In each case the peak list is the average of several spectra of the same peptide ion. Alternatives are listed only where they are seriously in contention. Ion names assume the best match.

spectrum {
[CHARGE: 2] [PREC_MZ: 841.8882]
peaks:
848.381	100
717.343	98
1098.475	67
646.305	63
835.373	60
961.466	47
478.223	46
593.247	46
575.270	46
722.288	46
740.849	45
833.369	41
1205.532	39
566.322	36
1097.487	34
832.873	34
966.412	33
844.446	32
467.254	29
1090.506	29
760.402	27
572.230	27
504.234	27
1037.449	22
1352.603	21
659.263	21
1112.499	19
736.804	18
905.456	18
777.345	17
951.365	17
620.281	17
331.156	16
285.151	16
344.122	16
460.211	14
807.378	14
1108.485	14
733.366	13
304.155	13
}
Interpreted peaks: 304.155 y2+ +ER | 504.234 y4+ +AE | 575.270 y5+ +A | 646.305 y6+ +A | 717.343 y7+ +A | 848.381 y8+ +M | 961.466 y9+ +L | 1090.506 y10+ +E | 1205.532 y11+ +D | 1352.603 y12+ +F | 740.849 y13++ +K | 331.156 b3+ +SDK | 478.223 b4+ +F | 593.247 b5+ +D | 722.288 b6+ +E | 835.373 b7+ +L | 966.412 b8+ +M | 1037.449 b9+ +A | 1108.485 b10+ +A | 460.211 b4-H2O+ | 807.378 a7+ | 832.873 prec-H2O++ | 833.369 prec-NH3++ | 285.151 internal AAAA
Peptide call: SDKFDELMAAAAEER
Confidence in the match: 0.99
Competing matches: none in contention
Chemical formula: C70H111N19O27S | Intensity explained: 69% | Cleavages seen: 11 of 14

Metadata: The sample analysed here came from Zea mays. Fragment ions were generated by CID.